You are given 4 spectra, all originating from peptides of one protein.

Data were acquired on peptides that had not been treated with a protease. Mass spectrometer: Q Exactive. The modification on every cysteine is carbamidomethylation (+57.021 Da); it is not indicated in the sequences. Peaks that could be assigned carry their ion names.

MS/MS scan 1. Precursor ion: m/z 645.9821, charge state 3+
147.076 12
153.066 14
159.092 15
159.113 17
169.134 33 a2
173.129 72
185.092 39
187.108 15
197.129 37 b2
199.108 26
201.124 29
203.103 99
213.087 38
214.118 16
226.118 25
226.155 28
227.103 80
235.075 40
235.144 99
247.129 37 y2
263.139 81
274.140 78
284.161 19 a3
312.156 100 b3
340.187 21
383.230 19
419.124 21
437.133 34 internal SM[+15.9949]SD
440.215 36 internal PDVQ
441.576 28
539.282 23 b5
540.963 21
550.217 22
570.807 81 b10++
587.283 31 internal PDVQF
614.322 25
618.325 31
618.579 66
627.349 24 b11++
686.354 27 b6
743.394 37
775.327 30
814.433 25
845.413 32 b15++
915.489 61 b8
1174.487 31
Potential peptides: {"VPDVQFKTPQISM[+15.9949]SDID": "very strong"}

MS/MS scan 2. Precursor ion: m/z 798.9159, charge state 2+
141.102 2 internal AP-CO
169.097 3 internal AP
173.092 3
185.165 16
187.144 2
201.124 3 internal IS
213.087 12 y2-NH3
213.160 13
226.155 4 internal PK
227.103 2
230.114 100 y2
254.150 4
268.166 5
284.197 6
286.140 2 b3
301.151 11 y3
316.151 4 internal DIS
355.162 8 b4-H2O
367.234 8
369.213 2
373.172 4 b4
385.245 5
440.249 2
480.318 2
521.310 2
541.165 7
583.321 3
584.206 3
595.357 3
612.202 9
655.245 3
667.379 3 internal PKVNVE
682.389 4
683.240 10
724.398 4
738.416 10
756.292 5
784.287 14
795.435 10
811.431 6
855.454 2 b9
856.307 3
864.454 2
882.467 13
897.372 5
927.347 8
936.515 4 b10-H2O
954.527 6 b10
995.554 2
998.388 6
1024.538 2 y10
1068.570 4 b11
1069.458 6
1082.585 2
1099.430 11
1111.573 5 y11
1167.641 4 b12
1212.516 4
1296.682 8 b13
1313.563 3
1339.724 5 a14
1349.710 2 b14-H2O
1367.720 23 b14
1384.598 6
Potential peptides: {"GDISISGPKVNVEAPN": "very strong"}

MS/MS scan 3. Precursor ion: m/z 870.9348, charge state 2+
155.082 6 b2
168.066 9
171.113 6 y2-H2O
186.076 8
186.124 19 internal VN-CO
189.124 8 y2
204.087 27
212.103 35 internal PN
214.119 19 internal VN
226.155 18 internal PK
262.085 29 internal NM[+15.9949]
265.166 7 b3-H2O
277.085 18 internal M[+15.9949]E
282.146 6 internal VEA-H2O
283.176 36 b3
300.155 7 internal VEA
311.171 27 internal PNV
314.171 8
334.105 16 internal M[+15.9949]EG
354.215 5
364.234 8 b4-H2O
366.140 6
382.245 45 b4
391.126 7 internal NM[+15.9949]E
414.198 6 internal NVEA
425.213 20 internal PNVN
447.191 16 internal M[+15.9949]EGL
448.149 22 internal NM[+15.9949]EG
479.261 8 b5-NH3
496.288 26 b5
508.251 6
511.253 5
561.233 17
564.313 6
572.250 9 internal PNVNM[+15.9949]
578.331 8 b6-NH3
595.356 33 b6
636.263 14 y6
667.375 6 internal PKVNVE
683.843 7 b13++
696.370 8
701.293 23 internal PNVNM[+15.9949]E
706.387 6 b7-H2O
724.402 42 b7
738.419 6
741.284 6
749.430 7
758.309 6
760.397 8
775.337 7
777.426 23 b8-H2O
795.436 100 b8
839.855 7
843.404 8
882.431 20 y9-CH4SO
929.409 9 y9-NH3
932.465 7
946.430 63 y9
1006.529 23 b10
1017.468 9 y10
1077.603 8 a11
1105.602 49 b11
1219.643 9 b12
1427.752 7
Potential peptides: {"GPKVNVEAPNVNM[+15.9949]EGLG": "very strong"}

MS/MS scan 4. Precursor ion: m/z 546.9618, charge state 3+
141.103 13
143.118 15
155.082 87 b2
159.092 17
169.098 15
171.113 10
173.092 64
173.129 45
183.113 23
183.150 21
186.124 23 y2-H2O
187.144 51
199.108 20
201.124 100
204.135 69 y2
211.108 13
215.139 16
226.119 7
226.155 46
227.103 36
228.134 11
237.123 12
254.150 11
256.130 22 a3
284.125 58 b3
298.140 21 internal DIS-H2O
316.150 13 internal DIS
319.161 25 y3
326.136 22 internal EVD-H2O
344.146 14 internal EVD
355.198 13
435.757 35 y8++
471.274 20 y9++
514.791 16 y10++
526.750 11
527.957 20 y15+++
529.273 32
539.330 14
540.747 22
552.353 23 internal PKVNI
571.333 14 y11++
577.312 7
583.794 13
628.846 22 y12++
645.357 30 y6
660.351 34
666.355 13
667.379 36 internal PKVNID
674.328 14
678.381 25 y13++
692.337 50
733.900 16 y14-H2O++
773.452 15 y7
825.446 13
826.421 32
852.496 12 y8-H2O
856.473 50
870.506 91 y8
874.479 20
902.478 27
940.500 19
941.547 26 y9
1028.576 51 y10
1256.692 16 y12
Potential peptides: {"GPEVDISAPKVNIDGK": "very strong"}

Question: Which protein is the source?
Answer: AHNAK nucleoprotein (Ahnak, E9Q616, Mus musculus).